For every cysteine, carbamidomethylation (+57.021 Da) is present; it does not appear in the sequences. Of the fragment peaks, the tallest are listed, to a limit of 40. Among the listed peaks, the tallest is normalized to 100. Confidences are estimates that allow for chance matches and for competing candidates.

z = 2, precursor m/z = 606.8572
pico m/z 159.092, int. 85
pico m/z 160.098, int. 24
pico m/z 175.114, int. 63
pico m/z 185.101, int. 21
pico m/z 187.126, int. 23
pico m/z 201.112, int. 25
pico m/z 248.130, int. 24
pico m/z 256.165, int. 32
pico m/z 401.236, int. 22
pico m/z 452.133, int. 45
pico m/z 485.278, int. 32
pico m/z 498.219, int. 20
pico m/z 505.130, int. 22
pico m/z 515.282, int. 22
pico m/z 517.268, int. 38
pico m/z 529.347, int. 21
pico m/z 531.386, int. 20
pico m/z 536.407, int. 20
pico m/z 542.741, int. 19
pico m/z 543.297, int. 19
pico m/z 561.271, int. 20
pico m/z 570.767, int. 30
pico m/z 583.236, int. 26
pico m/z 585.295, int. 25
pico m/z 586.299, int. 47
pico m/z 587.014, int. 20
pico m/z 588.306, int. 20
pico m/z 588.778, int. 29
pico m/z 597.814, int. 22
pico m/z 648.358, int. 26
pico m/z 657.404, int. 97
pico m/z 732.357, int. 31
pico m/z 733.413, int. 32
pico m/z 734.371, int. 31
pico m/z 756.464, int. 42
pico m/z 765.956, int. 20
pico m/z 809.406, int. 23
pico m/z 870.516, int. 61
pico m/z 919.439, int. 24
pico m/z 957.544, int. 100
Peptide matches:
* AALSNVQQLLR (0.99)
PTMs: none | Formula: C52H93N17O16 | Calculated monoisotopic mass: 1211.6986 Da | Share of listed intensity explained: 27% | Bonds covered: 5 of 10 | Protein match: RNase P subunit p30 (TGME49_263800, S8GMM7) | Location: 567-577 | Precursor neutral mass: 1211.700 Da | Order not shown by the fragments: A1-L3, Q8-R11
Interpreted peaks:
pico m/z 159.092, int. 85 [unknown]
pico m/z 160.098, int. 24 [unknown]
pico m/z 175.114, int. 63 [unknown]
pico m/z 185.101, int. 21 [unknown]
pico m/z 187.126, int. 23 [unknown]
pico m/z 201.112, int. 25 [unknown]
pico m/z 248.130, int. 24 [unknown]
pico m/z 256.165, int. 32 [b3]
pico m/z 401.236, int. 22 [unknown]
pico m/z 452.133, int. 45 [unknown]
pico m/z 485.278, int. 32 [unknown]
pico m/z 498.219, int. 20 [unknown]
pico m/z 505.130, int. 22 [unknown]
pico m/z 515.282, int. 22 [unknown]
pico m/z 517.268, int. 38 [unknown]
pico m/z 529.347, int. 21 [y4]
pico m/z 531.386, int. 20 [unknown]
pico m/z 536.407, int. 20 [unknown]
pico m/z 542.741, int. 19 [unknown]
pico m/z 543.297, int. 19 [unknown]
pico m/z 561.271, int. 20 [unknown]
pico m/z 570.767, int. 30 [unknown]
pico m/z 583.236, int. 26 [unknown]
pico m/z 585.295, int. 25 [unknown]
pico m/z 586.299, int. 47 [unknown]
pico m/z 587.014, int. 20 [unknown]
pico m/z 588.306, int. 20 [unknown]
pico m/z 588.778, int. 29 [unknown]
pico m/z 597.814, int. 22 [unknown]
pico m/z 648.358, int. 26 [unknown]
pico m/z 657.404, int. 97 [y5]
pico m/z 732.357, int. 31 [unknown]
pico m/z 733.413, int. 32 [unknown]
pico m/z 734.371, int. 31 [unknown]
pico m/z 756.464, int. 42 [y6]
pico m/z 765.956, int. 20 [unknown]
pico m/z 809.406, int. 23 [unknown]
pico m/z 870.516, int. 61 [y7]
pico m/z 919.439, int. 24 [unknown]
pico m/z 957.544, int. 100 [y8]

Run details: The specimen is from Toxoplasma gondii ME49. Sample details: extract: streptavidin enrichment of biotinylated proteins, in-gel tryptic digest. Enzyme: trypsin.